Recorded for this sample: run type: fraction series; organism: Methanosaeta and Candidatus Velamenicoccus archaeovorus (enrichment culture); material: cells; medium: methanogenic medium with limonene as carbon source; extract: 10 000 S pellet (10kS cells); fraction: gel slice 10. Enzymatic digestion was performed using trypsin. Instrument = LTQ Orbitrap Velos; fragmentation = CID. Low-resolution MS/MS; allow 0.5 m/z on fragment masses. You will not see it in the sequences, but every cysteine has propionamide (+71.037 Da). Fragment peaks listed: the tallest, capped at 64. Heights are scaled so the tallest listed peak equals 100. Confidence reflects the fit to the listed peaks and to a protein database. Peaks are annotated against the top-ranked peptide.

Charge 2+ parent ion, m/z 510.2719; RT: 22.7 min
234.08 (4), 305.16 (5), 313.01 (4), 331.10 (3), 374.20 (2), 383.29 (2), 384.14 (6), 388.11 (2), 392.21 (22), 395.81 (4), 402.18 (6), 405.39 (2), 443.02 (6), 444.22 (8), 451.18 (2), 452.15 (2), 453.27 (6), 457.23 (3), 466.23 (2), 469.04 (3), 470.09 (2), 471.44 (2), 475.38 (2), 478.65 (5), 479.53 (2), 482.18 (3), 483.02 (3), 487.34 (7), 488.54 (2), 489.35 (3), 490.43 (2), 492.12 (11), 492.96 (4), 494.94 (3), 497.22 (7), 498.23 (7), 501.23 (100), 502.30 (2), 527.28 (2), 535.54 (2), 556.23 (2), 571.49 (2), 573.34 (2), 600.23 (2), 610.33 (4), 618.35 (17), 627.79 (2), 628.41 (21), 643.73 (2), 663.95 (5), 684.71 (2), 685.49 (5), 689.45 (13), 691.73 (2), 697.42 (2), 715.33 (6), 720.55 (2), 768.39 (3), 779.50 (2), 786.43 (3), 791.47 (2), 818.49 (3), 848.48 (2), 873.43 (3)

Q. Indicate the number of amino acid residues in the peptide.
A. Residue count: 11.

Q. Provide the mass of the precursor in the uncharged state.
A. Multiplying (m/z − 1.00728) by 2 gives a neutral mass of 1018.529 Da.

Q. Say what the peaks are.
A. 234.08 y2, 305.16 y3, 313.01 b4-H2O, 331.10 b4, 384.14 b5-H2O, 392.21 y4, 402.18 b5, 453.27 y9^2, 497.22 b6-H2O, 501.23 prec-H2O^2, 610.33 b7-H2O, 618.35 y6, 628.41 b7, 689.45 y7, 715.33 b8, 768.39 b9-H2O, 786.43 b9, 818.49 y8, 873.43 b10

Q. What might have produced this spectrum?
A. GGSEAILSASK, 99%